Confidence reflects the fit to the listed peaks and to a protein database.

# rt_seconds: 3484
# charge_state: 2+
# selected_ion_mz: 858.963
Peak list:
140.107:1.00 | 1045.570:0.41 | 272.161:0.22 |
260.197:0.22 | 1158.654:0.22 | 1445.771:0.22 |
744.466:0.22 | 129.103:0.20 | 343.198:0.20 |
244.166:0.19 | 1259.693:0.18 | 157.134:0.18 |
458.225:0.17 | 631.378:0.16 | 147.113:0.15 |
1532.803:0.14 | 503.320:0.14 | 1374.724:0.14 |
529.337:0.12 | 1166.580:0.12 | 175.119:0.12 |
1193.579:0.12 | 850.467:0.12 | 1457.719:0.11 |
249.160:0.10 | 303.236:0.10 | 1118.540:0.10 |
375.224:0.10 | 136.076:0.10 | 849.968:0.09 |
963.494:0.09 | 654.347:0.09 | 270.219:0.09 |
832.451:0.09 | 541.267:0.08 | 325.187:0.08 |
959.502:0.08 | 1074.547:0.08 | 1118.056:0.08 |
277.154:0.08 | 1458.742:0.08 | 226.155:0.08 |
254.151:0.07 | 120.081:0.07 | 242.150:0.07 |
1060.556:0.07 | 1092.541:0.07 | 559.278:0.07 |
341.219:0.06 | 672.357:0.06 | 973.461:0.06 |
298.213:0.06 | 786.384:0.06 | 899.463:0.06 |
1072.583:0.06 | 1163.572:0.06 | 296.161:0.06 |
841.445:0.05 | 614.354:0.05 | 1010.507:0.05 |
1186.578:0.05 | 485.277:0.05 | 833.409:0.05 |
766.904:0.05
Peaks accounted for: y8 at 1045.570, b2 at 272.161, y2 at 260.197, y9 at 1158.654, y12 at 1445.771, y6 at 744.466, y1-H2O at 129.103, b3 at 343.198, a2 at 244.166, y10 at 1259.693, a1 at 157.134, b4 at 458.225, y5 at 631.378, y1 at 147.113, y13 at 1532.803, y4 at 503.320, y11 at 1374.724, precursor-H2O++ M+1 at 850.467, b12 at 1457.719, y3 at 375.224, precursor-H2O++ at 849.968, b6-H2O at 654.347, b5-H2O at 541.267, b3-H2O at 325.187, b2-H2O at 254.151, int(IQ) at 242.150, b5 at 559.278, b6 at 672.357, b8 at 973.461, y5-NH3 at 614.354, y13++ at 766.904
Rank 1: K(+56.03)SADTLWDIQKDLK
Match probability: 70%
Lower-ranked matches: (+56.03)-KSADTLWDIQKDLK (20%)
From protein: L-lactate dehydrogenase B chain (LDHB, P07195) | Position in protein: 319-332 | Organism: Homo sapiens

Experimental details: This sample is of Homo sapiens origin. Sample details: strain: U2OS; material: cells (histone gel bands from total extract). Proteolysis: trypsin. Run on Q Exactive HF, fragmented with HCD.